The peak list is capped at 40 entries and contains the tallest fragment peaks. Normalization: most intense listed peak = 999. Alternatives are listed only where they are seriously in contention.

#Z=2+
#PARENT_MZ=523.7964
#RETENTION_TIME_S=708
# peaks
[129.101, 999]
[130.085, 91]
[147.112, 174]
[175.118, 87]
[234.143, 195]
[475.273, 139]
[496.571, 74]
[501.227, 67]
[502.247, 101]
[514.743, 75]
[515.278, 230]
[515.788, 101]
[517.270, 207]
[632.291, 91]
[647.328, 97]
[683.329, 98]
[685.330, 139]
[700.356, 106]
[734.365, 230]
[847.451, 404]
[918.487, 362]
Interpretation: KALSDANISK (prob. 99%)
Modified residues: none | Theoretical neutral mass: 1045.5768 Da | Bond coverage: 8 of 9 | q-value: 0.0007 | Species: Caenorhabditis elegans | Order taken from the database: A6-N7
Peak assignments:
mz,ion
129.101,y1-H2O+
130.085,y1-NH3+
147.112,y1+
234.143,y2+
515.278,b5+
647.328,y6+
683.329,b7-NH3+
700.356,b7+
734.365,y7+
847.451,y8+
918.487,y9+

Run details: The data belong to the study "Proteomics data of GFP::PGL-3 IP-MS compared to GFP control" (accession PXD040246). Species: Caenorhabditis elegans. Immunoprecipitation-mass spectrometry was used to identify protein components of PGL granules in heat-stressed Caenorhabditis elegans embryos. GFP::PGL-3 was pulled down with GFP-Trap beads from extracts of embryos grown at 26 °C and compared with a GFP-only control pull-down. Conditions of this sample: material: embryos; treatment: heat stress (26 °C); extract: GFP-Trap immunoprecipitation. Enzymatic digestion was performed using trypsin. Note that the data were acquired on Orbitrap Exploris 480 with HCD fragmentation.